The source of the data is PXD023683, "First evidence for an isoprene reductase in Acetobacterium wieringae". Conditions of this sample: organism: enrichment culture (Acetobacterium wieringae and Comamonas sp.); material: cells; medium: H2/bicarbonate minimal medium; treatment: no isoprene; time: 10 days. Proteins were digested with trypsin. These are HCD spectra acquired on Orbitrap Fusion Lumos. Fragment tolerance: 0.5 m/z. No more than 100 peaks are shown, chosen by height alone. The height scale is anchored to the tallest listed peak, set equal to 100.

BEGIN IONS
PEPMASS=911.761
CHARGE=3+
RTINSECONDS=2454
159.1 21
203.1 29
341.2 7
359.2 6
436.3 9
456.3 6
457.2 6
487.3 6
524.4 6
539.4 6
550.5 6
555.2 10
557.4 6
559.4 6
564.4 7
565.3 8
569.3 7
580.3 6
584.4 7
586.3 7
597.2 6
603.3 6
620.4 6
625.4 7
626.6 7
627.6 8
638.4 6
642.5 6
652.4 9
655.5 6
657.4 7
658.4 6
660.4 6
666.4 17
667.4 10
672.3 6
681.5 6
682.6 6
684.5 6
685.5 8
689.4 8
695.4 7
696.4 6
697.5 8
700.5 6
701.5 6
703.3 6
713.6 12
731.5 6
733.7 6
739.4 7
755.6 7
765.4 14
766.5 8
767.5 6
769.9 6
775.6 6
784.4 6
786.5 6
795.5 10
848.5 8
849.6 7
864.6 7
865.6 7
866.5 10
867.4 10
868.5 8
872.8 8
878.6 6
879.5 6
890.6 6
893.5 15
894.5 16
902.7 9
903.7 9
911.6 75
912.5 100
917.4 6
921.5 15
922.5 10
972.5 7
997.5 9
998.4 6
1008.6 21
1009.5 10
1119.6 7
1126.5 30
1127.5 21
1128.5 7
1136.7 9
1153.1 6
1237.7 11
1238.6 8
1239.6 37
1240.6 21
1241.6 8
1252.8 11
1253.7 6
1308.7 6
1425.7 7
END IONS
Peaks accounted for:
b11 1239.6
b10 1126.5
y10 1008.6
immonium W 159.1
b11 isotope 1240.6
b10 isotope 1127.5
y6 666.4
y9 921.5
y7 765.4
b12^2+ 713.6
y12 1237.7
b8 866.5
b7 or y15-H2O^2+ 795.5
y10 isotope 1009.5
y9 isotope 922.5
y11 1136.7
b9 997.5
y4 436.3
a6 652.4
b8-H2O 848.5
y7 isotope 766.5
y12 isotope 1238.6
y5 565.3
y8 864.6
y11-NH3 1119.6
b12 1425.7
b9 isotope 998.4
y13 1308.7
b11^2+ 620.4
Peptide candidates:
- AGWVEHDAMEIWATQSGVVTEAMSK 99%
Modifications: none | Molecular formula: C119H181N31O39S2 | Calculated mass: 2732.2574 Da | Share of listed intensity explained: 35%